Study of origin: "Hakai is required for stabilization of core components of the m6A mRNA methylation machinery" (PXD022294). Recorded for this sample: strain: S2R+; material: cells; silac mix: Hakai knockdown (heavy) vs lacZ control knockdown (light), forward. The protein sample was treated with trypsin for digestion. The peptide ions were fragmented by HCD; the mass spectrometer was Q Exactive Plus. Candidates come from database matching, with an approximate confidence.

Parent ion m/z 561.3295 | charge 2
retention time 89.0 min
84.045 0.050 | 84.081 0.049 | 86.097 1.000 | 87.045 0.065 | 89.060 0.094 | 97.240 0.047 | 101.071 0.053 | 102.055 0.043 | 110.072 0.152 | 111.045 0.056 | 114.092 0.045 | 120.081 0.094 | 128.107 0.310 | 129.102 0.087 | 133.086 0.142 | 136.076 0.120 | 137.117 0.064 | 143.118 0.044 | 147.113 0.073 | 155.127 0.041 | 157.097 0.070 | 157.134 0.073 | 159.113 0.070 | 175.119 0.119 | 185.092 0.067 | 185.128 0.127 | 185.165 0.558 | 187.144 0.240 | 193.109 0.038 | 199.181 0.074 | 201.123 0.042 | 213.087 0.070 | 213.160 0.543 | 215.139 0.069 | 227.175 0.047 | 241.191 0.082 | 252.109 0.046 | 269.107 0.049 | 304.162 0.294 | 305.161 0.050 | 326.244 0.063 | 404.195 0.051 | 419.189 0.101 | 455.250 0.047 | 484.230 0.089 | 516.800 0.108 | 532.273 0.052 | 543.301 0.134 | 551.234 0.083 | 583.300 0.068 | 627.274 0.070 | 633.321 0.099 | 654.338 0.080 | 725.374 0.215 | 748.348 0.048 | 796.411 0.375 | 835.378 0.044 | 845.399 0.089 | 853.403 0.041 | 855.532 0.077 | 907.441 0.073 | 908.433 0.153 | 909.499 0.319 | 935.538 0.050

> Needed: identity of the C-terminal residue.
That is lysine (K).

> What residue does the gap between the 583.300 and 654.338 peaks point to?
The gap amounts to 71.038; the matching residue is alanine (A) at residue mass 71.037.

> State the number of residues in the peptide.
It has 10 residues.

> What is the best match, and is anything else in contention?
VLIAAAVC[Nethylmaleimide]TK[Label:13C(6)15N(2)]
Confidence: 99%

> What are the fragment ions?
155.13 → y(1)
484.23 → y(3)
583.30 → y(4)
654.34 → y(5)
725.37 → y(6)
796.41 → y(7)
909.50 → y(8)
455.25 → y(8) 2+
213.16 → b(2)
326.24 → b(3)
137.12 → y(1)-H2O
185.17 → a(2)
157.13 → internal IA-CO
185.13 → internal IA
199.18 → internal LI-CO
227.18 → internal LI
86.10 → imm L/I

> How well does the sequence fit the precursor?
Taking 561.3276 as the calculated m/z, the error equals +3.5 ppm.

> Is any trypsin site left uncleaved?
No missed sites.

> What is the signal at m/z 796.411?
The ion observed at m/z 796.411 is y(7). It represents the last 7 residues (AAAVCTK), charge 1+.

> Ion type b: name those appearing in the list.
b2 and b3.